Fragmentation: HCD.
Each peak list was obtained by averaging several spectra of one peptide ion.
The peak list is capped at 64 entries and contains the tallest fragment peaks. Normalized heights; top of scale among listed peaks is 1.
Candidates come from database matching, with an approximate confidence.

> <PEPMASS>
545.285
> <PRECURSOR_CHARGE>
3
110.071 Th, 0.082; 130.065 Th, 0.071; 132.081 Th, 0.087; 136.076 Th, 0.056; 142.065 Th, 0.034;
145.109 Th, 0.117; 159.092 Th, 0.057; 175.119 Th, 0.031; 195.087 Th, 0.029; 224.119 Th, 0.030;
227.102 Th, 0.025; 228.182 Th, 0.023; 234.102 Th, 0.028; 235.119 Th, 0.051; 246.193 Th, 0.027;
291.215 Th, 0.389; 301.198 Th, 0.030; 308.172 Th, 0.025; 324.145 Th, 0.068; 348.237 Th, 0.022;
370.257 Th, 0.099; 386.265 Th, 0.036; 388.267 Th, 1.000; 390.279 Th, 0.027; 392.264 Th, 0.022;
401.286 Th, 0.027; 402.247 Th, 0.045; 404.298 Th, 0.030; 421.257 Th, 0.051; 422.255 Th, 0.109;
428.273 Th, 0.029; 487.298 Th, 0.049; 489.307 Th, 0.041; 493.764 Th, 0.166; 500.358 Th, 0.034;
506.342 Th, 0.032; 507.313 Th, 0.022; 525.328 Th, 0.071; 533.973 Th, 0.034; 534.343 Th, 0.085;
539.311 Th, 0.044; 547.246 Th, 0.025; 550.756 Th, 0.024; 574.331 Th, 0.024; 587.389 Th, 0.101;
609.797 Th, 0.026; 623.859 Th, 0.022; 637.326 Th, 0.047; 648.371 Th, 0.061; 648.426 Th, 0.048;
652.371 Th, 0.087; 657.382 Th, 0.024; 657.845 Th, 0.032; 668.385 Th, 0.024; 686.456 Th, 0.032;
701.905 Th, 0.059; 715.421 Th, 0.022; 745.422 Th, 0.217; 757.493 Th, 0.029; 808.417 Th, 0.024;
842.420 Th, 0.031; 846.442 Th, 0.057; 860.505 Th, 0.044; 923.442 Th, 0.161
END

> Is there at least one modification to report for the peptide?
Yes, modified as follows: an iTRAQ 4-plex tag on the N-terminus, carbamidomethylation on C5 and an iTRAQ 4-plex tag on K10.

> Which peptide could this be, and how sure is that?
(+144.10)-YLLNC(+57.02)DWHPK(+144.10) (0.99)

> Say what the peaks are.
291.215  y1+
388.267  y2+
525.328  y3+
550.756  y7++
308.172  b1+
421.257  b2+
534.343  b3+
808.417  b5+
923.442  b6+
370.257  y2-H2O+
507.313  y3-H2O+
506.342  a3+
235.119  int HP
324.145  int WH
110.071  imm(H)
136.076  imm(Y)
159.092  imm(W)
145.109  cleaved tag

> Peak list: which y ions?
y1, y2, y3 and y7.